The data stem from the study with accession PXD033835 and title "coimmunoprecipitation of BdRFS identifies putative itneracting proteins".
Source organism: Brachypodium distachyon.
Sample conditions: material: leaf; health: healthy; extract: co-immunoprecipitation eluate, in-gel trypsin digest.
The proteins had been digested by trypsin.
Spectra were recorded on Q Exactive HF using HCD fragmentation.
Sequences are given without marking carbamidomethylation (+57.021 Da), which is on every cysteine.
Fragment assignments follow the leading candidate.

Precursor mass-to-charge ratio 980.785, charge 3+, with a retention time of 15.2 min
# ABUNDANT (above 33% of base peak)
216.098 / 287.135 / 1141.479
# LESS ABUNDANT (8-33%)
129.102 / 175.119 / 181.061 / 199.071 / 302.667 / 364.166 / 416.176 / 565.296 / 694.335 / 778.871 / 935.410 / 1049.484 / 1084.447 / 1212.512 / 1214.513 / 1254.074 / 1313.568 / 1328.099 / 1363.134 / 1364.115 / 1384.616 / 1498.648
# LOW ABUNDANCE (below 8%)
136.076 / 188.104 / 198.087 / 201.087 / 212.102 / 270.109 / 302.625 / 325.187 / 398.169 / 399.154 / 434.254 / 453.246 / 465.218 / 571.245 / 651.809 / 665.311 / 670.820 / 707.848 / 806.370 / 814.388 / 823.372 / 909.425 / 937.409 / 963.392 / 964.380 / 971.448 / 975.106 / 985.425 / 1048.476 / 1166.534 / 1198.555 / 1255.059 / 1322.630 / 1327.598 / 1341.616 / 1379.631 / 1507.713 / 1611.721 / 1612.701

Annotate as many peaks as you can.
136.08 = immonium Y; 175.12 = y1; 188.10 = a2; 198.09 = b2-18; 199.07 = b2-17; 201.09 = int. AE; 216.10 = b2; 270.11 = b3-17; 287.14 = b3; 398.17 = b4-18; 399.15 = b4-17; 416.18 = b4; 434.25 = y3; 565.30 = y4; 571.25 = y9^2; 665.31 = b12^2; 694.34 = y5; 778.87 = b14^2; 806.37 = y14^2; 814.39 = b15^2; 823.37 = y6; 975.11 = precursor-17^3; 1084.45 = y8; 1141.48 = y9; 1166.53 = b11; 1198.56 = y21^2; 1212.51 = y10; 1254.07 = y22-18^2; 1313.57 = y11; 1327.60 = y23^2; 1328.10 = y23^2+i; 1363.13 = y24^2; 1384.62 = y12; 1498.65 = y13; 1611.72 = y14

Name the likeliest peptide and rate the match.
SQAET[Formyl]GEIKGHYLNATAGTCEEMMKR (fairly high)

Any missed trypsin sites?
2; cleavage was missed after K9 and K25.

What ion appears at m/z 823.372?
Assignment for m/z 823.372: y6, i.e. the last 6 residues (EEMMKR), charge 1+.

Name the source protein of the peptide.
Ribulose bisphosphate carboxylase large chain (rbcL, B3TN59), residues 228 to 253; it is shared, with other genes numbering 3.

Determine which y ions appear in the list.
y1, y3, y4, y5, y6, y8, y9, y10, y11, y12, y13, y14, y21, y23 and y24.